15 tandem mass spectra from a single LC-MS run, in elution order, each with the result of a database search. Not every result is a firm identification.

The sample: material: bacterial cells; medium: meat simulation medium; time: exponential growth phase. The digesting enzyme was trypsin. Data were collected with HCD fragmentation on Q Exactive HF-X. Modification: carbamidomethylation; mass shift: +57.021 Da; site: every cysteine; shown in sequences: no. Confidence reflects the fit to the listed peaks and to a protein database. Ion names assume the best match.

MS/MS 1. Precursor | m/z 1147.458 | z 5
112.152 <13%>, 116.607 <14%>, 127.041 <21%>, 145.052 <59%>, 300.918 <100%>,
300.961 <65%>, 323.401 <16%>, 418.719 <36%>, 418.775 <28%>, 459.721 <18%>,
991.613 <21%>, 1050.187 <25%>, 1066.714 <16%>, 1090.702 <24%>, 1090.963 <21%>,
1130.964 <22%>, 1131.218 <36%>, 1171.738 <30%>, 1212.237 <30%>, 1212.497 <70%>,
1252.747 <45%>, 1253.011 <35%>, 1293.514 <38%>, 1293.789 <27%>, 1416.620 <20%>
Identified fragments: none made
Putative IDs: unknown

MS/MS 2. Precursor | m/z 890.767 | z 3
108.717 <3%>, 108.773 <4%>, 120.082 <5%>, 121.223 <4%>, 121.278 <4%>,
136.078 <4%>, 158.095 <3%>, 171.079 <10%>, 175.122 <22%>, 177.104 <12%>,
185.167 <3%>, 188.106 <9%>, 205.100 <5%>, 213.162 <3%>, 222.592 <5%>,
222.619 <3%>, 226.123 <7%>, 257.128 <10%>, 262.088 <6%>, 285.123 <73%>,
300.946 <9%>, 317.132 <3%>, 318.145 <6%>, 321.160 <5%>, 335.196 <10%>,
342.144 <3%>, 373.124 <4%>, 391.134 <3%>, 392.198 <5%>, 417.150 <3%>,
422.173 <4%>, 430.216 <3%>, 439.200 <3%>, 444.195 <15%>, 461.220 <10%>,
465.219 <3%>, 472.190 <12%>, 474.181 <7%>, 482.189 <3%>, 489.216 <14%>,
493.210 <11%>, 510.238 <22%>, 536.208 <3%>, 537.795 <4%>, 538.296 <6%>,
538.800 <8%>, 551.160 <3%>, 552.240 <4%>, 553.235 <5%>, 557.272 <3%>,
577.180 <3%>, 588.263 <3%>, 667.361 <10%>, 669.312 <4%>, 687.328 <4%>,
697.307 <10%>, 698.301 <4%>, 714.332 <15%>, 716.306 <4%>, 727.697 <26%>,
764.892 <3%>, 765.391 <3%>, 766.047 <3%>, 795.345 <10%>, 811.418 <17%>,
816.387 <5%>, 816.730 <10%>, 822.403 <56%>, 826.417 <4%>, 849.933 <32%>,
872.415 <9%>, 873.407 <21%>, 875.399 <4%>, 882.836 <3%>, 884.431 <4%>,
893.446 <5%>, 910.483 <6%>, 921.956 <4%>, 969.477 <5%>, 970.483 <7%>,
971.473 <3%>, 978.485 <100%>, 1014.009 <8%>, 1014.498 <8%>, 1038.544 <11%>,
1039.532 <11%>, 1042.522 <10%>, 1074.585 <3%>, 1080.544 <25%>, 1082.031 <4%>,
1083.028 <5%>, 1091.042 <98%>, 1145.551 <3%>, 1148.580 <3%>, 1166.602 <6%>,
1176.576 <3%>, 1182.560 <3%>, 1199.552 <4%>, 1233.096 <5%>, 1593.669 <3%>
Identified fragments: none made
Putative IDs: no peptide assigned

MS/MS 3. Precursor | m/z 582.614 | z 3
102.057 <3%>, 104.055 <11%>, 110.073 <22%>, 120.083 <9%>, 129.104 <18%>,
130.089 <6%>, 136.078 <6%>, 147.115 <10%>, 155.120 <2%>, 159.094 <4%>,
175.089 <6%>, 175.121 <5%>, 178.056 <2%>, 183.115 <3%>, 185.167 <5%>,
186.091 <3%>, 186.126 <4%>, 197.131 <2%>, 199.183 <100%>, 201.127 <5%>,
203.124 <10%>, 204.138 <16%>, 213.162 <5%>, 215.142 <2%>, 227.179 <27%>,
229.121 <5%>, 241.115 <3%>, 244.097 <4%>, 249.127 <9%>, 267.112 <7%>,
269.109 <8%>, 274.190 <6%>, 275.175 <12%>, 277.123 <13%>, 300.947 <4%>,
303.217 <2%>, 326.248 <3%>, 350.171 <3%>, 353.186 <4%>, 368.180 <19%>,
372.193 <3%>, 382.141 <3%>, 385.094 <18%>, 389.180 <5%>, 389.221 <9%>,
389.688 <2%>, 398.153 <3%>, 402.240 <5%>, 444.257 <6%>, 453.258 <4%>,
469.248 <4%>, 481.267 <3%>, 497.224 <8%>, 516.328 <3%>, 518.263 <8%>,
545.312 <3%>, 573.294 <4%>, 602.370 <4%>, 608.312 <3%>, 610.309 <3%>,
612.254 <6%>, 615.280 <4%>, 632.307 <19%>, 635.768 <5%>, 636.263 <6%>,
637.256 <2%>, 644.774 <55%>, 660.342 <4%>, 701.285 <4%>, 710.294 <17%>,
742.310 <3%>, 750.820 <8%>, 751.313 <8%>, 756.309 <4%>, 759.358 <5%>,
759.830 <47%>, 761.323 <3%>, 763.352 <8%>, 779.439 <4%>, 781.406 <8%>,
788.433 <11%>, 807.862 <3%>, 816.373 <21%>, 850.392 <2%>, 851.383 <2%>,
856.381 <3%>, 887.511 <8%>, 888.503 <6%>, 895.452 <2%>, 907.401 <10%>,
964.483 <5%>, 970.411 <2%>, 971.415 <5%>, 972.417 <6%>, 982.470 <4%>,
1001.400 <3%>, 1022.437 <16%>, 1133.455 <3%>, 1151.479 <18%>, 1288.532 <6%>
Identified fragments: none made
Putative IDs: none found

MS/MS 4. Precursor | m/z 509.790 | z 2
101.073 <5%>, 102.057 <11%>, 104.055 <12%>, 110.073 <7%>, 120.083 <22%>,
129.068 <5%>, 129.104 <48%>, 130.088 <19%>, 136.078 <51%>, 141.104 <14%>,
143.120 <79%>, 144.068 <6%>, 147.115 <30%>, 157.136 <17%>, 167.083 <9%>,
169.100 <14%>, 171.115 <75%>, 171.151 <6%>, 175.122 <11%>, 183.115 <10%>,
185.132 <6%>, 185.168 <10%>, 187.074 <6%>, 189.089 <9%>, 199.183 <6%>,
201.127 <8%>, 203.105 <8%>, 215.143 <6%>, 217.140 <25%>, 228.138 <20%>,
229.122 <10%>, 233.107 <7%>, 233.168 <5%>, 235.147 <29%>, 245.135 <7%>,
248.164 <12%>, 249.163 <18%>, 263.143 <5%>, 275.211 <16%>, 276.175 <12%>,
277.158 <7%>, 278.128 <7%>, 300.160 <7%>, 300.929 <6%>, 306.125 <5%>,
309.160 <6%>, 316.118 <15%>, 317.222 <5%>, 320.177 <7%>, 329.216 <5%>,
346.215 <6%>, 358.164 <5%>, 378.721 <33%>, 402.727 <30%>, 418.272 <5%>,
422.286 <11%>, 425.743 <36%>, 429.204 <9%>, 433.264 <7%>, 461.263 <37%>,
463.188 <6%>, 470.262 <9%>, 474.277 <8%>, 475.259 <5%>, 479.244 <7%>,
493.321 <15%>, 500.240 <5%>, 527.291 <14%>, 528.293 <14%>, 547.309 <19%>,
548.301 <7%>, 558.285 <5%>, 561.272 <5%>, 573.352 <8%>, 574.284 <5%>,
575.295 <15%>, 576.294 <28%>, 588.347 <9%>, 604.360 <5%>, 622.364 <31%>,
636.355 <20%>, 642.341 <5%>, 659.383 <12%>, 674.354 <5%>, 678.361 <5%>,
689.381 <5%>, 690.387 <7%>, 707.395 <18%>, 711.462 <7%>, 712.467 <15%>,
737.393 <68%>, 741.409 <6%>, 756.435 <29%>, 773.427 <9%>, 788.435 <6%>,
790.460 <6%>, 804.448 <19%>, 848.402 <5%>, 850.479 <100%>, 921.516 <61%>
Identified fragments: 102.057 immonium E; 129.104 y(1)-18; 130.088 y(1)-17; 136.078 immonium Y; 147.115 y(1); 201.127 y(2)-17; 235.147 a(2); 245.135 b(2)-18; 263.143 b(2); 346.215 y(4); 378.721 y(8)^2; 475.259 y(5); 588.347 y(6); 659.383 y(7); 756.435 y(8)
Putative IDs:
1) VYPALEAGAK | moderate
Probably mixed in: RYLNEGDMEAVTK, 3+, precursor 509.26. Ions: 248.164 y(2); 320.177 b(2); 418.272 y(4); 433.264 b(3); 547.309 b(4); 678.361 y(6); 848.402 b(7)

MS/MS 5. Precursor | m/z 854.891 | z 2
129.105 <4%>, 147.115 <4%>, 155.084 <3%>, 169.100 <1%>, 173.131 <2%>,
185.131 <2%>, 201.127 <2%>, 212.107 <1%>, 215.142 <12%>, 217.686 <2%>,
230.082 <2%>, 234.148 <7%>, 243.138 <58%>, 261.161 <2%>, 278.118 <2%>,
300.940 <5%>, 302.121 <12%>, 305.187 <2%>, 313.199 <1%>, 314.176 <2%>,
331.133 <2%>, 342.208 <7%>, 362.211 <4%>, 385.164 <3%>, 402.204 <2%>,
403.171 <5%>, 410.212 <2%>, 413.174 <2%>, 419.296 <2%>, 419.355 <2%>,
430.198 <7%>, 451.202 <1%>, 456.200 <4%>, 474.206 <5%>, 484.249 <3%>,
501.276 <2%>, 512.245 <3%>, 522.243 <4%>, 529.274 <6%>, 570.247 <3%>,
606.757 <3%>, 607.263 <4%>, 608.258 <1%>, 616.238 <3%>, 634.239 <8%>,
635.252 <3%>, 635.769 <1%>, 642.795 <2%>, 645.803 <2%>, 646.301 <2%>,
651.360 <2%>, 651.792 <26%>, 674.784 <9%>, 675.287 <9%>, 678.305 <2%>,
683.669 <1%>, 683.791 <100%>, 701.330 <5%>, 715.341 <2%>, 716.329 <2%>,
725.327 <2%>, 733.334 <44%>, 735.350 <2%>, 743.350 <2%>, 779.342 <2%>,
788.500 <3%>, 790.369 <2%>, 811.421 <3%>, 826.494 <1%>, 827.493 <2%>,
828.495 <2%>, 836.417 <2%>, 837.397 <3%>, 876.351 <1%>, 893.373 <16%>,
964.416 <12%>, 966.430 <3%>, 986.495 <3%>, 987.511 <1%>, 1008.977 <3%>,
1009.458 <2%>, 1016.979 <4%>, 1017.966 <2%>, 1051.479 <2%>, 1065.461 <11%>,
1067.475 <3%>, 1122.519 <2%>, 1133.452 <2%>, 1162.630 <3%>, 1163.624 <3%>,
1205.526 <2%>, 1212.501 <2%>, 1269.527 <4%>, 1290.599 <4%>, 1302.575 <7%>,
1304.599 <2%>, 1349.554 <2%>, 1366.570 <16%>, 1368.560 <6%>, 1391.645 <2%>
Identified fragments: none made
Putative IDs: unknown

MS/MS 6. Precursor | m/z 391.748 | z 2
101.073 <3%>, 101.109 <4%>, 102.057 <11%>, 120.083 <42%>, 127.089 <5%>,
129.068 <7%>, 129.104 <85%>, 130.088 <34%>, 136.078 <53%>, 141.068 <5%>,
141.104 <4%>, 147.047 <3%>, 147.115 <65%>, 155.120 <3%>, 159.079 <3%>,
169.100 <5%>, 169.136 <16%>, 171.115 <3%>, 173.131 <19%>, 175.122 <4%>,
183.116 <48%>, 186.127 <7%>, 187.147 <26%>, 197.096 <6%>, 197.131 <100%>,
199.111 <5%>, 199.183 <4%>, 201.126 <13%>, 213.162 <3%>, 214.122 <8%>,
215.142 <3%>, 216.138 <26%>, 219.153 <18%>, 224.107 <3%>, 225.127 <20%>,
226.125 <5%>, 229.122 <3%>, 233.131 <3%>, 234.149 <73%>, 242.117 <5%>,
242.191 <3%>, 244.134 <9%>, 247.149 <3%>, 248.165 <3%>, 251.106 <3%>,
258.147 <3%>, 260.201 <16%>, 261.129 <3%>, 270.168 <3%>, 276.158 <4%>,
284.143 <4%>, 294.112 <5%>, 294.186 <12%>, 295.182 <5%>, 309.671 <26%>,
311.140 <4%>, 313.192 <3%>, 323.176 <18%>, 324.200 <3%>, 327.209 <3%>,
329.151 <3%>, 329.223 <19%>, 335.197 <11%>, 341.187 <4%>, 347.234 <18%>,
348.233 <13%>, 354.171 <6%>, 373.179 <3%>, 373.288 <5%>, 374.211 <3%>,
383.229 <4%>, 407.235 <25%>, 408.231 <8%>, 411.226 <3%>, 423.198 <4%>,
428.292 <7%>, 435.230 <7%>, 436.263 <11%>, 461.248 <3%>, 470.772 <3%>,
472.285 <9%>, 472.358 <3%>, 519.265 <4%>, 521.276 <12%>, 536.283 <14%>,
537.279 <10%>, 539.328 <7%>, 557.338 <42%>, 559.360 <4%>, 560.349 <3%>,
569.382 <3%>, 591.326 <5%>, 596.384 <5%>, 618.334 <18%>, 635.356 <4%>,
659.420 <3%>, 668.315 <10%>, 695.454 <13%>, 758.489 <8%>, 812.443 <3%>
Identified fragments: none made
Putative IDs: unidentified

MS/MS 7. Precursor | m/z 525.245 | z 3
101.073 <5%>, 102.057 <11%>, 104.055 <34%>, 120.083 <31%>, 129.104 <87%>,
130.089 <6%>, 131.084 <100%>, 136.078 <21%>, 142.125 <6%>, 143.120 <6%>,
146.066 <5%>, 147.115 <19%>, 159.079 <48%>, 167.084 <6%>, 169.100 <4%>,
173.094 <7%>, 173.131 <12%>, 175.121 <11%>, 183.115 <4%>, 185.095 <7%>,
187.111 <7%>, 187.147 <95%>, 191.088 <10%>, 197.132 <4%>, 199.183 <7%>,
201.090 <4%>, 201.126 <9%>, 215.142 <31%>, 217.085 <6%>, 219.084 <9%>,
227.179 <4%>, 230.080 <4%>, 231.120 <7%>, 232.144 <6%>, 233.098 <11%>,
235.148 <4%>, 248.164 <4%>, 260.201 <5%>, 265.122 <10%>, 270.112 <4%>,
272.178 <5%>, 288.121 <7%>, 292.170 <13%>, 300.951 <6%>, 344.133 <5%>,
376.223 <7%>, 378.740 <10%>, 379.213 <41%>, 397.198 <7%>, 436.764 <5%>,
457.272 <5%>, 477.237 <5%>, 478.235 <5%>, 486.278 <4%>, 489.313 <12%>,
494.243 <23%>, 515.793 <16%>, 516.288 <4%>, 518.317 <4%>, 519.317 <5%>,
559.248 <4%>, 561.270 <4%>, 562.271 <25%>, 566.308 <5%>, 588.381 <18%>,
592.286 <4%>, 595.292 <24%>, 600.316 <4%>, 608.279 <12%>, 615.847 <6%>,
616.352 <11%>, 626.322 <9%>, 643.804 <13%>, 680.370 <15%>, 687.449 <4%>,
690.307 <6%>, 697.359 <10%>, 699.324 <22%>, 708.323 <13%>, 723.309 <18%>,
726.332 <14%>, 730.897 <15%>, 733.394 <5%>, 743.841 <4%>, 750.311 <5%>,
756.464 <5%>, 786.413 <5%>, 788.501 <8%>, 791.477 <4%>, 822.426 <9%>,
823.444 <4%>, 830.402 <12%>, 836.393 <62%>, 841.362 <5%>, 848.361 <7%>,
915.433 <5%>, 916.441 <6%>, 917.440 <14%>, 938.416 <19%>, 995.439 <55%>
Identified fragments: 102.057 immonium E; 104.055 immonium M; 120.083 immonium F; 131.084 a(2); 136.078 immonium Y; 159.079 b(2); 175.121 y(1); 232.144 y(2); 270.112 b(3)-18; 288.121 b(3); 344.133 internal PDM; 379.213 y(3); 478.235 internal EYKG; 494.243 y(4); 561.270 b(5)-18; 562.271 y(10)^2; 595.292 y(5); 643.804 y(11)^2; 699.324 y(12)-18^2; 708.323 y(12)^2; 726.332 y(6); 743.841 y(13)^2; 841.362 y(7); 938.416 y(8); 995.439 y(9)
Putative IDs:
1) SAEYKGPDMTDFGR | very high
Probably mixed in: TILDMSGGEK, 2+, precursor 525.77. Ions: 147.115 y(1); 215.142 b(2); 477.237 y(5); 608.279 y(6); 723.309 y(7); 836.393 y(8)

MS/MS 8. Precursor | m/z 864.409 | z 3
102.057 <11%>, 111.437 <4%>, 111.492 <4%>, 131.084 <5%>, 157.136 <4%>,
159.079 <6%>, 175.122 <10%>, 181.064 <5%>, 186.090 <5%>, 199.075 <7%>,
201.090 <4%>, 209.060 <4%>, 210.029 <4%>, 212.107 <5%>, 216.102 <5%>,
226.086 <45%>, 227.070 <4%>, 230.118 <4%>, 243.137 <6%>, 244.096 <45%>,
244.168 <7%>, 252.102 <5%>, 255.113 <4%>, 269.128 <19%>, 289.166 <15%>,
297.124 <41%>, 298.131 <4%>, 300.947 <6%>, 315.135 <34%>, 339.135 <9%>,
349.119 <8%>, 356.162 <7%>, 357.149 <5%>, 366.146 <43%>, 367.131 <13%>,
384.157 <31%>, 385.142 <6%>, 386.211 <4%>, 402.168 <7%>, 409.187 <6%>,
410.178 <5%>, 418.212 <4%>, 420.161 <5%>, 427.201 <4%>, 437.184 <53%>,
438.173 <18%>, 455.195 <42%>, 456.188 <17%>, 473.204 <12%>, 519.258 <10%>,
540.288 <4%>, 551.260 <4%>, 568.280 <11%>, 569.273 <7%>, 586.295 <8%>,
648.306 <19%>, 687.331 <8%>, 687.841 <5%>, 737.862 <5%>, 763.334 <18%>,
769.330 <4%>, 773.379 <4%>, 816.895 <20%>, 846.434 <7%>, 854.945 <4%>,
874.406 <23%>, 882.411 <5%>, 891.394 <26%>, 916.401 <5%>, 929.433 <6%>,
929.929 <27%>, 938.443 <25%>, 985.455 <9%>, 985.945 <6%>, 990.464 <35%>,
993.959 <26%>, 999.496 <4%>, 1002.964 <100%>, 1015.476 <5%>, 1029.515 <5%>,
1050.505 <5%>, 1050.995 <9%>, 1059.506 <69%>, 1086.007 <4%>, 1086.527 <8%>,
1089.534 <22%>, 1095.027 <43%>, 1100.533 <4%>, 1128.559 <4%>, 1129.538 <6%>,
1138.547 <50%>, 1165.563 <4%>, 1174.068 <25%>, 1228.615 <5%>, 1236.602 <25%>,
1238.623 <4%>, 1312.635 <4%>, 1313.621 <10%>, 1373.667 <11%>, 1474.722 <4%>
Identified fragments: none made
Putative IDs: not identified

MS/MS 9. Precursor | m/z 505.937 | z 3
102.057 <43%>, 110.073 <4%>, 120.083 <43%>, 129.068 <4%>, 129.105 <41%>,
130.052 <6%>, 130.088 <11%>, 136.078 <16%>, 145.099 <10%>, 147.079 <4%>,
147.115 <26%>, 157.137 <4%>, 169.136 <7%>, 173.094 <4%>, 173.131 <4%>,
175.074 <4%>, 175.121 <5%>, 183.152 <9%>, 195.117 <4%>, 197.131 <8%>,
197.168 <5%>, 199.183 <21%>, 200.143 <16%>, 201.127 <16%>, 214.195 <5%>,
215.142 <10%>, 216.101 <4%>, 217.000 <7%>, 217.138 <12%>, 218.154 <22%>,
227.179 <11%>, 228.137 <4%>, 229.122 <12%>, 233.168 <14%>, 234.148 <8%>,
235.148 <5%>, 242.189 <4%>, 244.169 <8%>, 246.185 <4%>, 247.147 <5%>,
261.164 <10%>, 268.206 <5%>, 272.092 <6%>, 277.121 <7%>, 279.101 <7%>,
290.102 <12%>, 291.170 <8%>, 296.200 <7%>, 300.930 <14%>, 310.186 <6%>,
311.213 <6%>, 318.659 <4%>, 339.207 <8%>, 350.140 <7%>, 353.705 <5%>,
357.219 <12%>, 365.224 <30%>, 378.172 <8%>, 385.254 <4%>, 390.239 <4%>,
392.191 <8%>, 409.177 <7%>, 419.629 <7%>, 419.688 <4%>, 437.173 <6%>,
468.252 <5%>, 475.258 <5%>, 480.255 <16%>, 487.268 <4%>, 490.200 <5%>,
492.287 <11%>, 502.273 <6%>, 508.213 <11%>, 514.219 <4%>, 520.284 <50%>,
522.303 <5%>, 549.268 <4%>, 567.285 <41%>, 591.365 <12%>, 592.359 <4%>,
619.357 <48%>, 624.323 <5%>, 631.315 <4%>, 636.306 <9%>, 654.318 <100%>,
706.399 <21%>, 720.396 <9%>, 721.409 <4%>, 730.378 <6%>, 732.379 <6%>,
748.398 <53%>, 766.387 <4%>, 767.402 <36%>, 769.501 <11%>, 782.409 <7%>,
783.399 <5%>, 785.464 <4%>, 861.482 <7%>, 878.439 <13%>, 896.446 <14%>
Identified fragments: none made
Putative IDs: unassigned

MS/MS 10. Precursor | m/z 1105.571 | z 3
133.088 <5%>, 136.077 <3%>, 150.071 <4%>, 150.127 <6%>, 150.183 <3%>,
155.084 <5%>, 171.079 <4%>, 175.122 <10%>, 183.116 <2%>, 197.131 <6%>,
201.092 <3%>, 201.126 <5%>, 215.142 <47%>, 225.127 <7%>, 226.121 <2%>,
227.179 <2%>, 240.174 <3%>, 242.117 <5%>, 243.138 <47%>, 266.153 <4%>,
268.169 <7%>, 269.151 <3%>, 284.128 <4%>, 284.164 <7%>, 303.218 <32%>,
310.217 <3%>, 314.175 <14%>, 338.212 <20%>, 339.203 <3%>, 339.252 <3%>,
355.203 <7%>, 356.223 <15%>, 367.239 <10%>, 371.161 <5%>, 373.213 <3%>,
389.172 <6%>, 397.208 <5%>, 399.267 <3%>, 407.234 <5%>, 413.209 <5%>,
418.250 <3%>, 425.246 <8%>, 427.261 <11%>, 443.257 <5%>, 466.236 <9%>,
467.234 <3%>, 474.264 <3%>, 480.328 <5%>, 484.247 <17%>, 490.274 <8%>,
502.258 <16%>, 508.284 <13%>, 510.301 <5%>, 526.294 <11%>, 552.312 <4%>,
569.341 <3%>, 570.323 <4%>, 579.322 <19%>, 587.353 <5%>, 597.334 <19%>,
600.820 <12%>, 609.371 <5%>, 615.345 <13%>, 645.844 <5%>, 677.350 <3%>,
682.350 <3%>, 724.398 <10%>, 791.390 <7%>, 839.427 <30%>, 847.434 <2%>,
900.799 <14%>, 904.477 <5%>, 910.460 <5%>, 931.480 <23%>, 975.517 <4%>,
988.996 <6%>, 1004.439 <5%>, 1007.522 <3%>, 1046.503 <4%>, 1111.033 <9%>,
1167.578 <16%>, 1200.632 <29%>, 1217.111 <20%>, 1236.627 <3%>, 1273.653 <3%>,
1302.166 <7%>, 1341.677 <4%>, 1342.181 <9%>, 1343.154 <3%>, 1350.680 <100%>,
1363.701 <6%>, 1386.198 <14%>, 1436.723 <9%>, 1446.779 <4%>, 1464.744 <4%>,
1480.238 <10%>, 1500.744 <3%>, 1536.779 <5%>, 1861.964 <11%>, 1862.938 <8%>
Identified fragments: 136.077 immonium Y; 155.084 internal PG; 175.122 y(1); 183.116 internal LS-18; 201.126 internal LS; 215.142 a(2); 225.127 b(2)-18; 226.121 internal PQ; 227.179 internal IL; 243.138 b(2); 268.169 internal PGI; 284.128 internal DPA; 303.218 y(2); 338.212 b(3)-18; 356.223 b(3); 367.239 internal PGIV; 373.213 internal LSTA; 418.250 y(3); 425.246 b(4)-18; 443.257 b(4); 480.328 internal PGIVL; 526.294 b(5)-18; 587.353 a(6); 597.334 b(6)-18; 600.820 y(10)^2; 609.371 internal PGIVLE; 615.345 b(6); 677.350 y(5); 682.350 y(11)^2; 791.390 y(6); 847.434 y(14)^2; 904.477 y(7); 931.480 y(16)^2; 975.517 y(8); 988.996 y(17)^2; 1046.503 y(18)^2; 1111.033 y(19)^2; 1167.578 y(20)^2; 1200.632 y(10); 1217.111 y(21)^2; 1273.653 y(22)^2; 1302.166 y(23)^2; 1341.677 y(24)-18^2; 1342.181 y(24)-17^2; 1350.680 y(24)^2; 1363.701 y(11); 1386.198 y(25)^2; 1436.723 y(26)^2; 1464.744 y(12); 1480.238 y(27)^2; 1536.779 y(28)^2; 1861.964 y(16)
Putative IDs:
1) EILSTAPGIVLEDDPATQTYPQALNCVDKR | very high
Protein: Aspartate-semialdehyde dehydrogenase (asd, A0A1D2LWF2); Species: Brochothrix thermosphacta

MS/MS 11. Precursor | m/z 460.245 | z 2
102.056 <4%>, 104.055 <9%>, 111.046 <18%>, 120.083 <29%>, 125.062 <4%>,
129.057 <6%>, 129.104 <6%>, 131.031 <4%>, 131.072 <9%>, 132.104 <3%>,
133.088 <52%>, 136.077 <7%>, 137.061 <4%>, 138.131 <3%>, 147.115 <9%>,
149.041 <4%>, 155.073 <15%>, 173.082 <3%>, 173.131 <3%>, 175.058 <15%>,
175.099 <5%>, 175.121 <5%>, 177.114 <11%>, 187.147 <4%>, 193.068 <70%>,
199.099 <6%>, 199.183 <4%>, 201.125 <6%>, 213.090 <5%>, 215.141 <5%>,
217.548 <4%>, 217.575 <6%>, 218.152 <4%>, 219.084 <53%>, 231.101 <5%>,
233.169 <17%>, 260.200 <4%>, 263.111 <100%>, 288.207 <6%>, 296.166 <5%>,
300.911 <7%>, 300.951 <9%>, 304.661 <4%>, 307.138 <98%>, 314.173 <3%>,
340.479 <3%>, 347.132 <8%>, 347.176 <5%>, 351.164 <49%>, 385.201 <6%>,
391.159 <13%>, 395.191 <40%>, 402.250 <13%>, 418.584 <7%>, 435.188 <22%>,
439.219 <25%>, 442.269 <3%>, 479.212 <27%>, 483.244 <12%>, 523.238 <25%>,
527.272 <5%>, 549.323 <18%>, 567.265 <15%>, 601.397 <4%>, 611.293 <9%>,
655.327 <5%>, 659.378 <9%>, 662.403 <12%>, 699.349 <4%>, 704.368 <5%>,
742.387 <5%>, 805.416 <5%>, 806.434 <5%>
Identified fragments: none made
Putative IDs: unidentified

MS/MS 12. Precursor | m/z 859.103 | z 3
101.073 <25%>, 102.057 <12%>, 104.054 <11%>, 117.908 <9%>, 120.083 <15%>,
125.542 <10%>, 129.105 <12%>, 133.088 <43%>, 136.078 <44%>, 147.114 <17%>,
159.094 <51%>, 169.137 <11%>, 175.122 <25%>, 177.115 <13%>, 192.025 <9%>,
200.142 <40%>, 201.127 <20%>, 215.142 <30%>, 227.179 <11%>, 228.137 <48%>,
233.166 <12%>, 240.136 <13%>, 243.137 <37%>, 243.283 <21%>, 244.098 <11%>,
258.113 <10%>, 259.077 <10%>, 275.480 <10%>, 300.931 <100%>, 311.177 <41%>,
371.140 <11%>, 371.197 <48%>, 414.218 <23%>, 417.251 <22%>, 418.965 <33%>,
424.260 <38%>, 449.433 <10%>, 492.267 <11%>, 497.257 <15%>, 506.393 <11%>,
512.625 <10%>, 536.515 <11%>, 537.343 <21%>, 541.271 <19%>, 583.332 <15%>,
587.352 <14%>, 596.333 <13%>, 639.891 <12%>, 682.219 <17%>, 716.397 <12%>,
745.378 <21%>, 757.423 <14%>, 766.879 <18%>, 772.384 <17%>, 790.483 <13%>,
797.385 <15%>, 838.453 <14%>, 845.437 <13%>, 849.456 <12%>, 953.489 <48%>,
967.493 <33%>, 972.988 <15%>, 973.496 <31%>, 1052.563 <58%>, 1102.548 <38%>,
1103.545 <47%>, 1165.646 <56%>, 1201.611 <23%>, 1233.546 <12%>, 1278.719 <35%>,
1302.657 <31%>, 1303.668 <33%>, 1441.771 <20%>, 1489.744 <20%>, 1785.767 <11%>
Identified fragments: 101.073 immonium Q; 102.057 immonium E; 104.054 immonium M; 136.078 immonium Y; 175.122 y(1); 215.142 a(2); 243.137 b(2); 371.197 b(3); 583.332 y(10)^2; 838.453 y(7); 953.489 y(8); 972.988 y(17)^2; 973.496 y(17)^2 13C; 1052.563 y(9); 1165.646 y(10); 1278.719 y(11)
Putative IDs:
1) IEQM[+15.9949]IDAMDAYIIVDDLNHLAR | moderate
2) IEQMIDAM[+15.9949]DAYIIVDDLNHLAR | very low

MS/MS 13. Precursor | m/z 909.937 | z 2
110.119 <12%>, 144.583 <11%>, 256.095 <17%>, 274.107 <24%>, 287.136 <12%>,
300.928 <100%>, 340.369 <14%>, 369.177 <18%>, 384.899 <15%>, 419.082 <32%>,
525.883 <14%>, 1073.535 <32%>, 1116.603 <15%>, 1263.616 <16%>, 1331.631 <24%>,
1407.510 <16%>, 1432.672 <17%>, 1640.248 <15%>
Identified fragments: none made
Putative IDs: not identified

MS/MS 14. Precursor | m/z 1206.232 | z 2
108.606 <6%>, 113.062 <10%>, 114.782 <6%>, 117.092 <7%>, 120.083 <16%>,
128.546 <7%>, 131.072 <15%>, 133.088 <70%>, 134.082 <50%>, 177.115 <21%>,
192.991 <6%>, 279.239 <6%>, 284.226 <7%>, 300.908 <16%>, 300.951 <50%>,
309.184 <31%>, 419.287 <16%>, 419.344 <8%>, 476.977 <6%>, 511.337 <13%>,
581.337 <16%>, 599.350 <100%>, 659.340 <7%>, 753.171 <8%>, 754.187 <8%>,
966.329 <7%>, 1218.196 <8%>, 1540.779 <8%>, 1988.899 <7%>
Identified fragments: none made
Putative IDs: unassigned

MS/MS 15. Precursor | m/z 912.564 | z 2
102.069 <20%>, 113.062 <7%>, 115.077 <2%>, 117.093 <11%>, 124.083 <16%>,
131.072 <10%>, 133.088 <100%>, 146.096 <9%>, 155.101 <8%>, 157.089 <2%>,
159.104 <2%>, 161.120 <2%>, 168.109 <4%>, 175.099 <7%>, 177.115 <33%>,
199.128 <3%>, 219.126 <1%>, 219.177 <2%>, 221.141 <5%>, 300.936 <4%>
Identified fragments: none made
Putative IDs: no peptide assigned